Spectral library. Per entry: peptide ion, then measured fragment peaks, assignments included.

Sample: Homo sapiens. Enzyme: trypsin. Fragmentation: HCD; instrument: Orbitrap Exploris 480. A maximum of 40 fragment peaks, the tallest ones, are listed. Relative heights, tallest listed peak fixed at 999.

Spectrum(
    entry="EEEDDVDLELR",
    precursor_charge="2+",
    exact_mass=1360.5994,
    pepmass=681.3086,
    moz=[157.109,158.093,175.120,183.150,226.706,231.098,237.135,273.119,290.147,384.154,530.330,595.362,602.812,645.354,651.342,671.864,672.356,742.429,744.435,766.375,812.452,829.449,830.463,859.450,895.418,914.553,942.541,974.495,994.482,1043.594,1044.577,1054.566,1071.581,1103.534,1107.574,1169.596,1186.621,1188.599,1204.629,1301.676],
    ab=[330,132,768,91,57,66,68,121,506,51,60,101,59,144,231,400,999,80,49,112,45,130,71,64,114,75,87,51,134,97,50,96,281,49,72,133,378,64,485,79],
    ion=["y1-H2O","y1-NH3","y1","","","a2","","","","","y4","","","y5","","","","","y6","","","","","y7","","","","y8","","","","","","y9","","","","","",""]
)
Match confidence: very strong, 99%

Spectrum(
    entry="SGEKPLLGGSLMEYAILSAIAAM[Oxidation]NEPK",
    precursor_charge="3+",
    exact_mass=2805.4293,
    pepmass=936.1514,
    moz=[120.081,129.102,136.076,226.708,235.109,240.136,244.165,261.091,262.120,487.253,533.205,612.336,634.287,641.329,650.333,705.325,712.359,725.416,731.868,758.376,767.384,776.361,825.445,826.459,839.451,889.444,896.489,898.483,926.502,960.486,983.517,1039.579,1047.517,1096.599,1097.574,1160.601,1212.582,1299.668,1359.630,1533.773],
    ab=[437,624,770,242,172,167,529,220,201,218,168,209,239,358,345,614,333,414,334,266,380,901,432,160,215,770,198,175,258,555,477,256,999,350,269,465,170,376,158,295],
    ion=["","y1-H2O","Imm-Y","","internal YA","","y2","internal ME","","y4","","b6","y5","b13-H2O 2+","b13 2+","y6","y7-CH4SO","b7","b14 2+","b15-H2O 2+","b15 2+","y7","y8-CH4SO","","","y8","y9-CH4SO","","b10","y9","y10-CH4SO","b11","y10","y11-CH4SO","","y11","","b13","","b15"]
)
Match confidence: very strong, 99%

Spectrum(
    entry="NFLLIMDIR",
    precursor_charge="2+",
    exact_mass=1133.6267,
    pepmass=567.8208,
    moz=[120.081,130.065,132.748,136.077,159.787,170.711,175.119,177.103,193.098,226.696,234.124,262.119,288.204,375.204,461.095,647.353,718.596,760.440,872.294,873.533,1175.660],
    ab=[999,232,163,882,184,171,398,191,391,902,780,236,837,333,163,298,202,535,177,500,221],
    ion=["Imm-F","","","","","","y1","","","","a2","b2","y2","b3","","y5","","y6","","y7",""]
)
Match confidence: very strong, 99%